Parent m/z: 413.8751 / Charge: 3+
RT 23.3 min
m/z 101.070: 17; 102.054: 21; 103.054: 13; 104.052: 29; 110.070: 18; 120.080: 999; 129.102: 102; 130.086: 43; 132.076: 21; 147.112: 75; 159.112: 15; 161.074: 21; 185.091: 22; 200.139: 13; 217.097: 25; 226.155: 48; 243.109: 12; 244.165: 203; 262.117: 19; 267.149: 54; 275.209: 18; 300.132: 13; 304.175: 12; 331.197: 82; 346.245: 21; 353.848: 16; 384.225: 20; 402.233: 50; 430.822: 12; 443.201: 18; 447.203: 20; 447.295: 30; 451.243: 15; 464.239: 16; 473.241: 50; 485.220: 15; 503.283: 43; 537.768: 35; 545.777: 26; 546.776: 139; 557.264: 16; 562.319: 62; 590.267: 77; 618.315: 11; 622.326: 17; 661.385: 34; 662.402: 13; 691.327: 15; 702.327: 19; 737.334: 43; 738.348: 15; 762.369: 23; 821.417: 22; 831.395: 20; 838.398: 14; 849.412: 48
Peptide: FNQ[+0.9840]GMVDTAKK - 0.40 or FNQGMVDTAKK at M+1 - 0.35 or FN[+0.9840]QGMVDTAKK - 0.10
Source protein: Protein disulfide isomerase CRELD2 (CRELD2, Q6UXH1)
Neutral mass: 1238.603 Da
Annotated peaks, taking the likeliest candidate: 147.11 y1, 275.21 y2, 346.25 y3, 447.30 y4, 562.32 y5, 661.39 y6, 331.20 y6 2+, 546.78 y10 2+, 262.12 b2, 129.10 y1-H2O, 130.09 y1-NH3, 537.77 y10-H2O 2+, 200.14 internal-AK, 104.05 imm M, 120.08 imm F
Likely co-fragmented peptide: FFRNGDTASPK, charge 3, m/z 413.88; its peaks: 244.17 y2, 402.23 y4, 451.24 b3, 503.28 y5, 737.33 b6

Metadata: The sample was taken from Homo sapiens. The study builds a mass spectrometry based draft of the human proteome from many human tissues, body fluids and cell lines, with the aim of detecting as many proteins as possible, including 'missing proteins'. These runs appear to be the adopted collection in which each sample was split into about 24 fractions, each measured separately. Peptides were produced with trypsin as the protease. Fragmentation by HCD.